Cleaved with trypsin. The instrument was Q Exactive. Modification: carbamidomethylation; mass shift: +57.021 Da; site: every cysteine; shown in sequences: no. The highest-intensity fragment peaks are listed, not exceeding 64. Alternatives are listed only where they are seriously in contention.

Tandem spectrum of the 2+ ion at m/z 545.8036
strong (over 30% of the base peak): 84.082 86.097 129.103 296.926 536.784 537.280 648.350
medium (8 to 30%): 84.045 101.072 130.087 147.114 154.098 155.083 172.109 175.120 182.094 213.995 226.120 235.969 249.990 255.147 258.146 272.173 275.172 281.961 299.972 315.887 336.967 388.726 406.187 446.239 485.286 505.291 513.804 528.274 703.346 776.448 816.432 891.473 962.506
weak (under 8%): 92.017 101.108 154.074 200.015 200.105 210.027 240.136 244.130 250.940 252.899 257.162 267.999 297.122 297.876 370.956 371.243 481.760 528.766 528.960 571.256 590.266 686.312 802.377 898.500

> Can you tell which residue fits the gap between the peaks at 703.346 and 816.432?
The distance between the peaks is 113.086, which fits the residue mass of leucine or isoleucine (L/I), 113.084.

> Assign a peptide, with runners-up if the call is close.
KAM(ox)ENLLQK
Certainty: highly likely

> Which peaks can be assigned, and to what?
imm. E-H2O 84.045; imm. K-NH3 84.082; imm. L/I 86.097; imm. Q 101.072; a1 101.108; y1-H2O 129.103; y1-NH3 130.087; y1 147.114; y2-H2O 257.162; y2-NH3 258.146; y2 275.172; y7++ 446.239; y8++ 481.760; precursor-CH4SO++ 513.804; precursor-H2O++ 536.784; precursor-NH3++ 537.280; b5 590.266; b6-NH3 686.312; b6 703.346; b7 816.432; y7 891.473; y8 962.506
Another precursor seems to contribute: QADKYNVPR, charge 2, m/z 545.78; its peaks: y1 175.120; b2 200.105; y2 272.173; y3 371.243; y4 485.286; y5 648.350; y6 776.448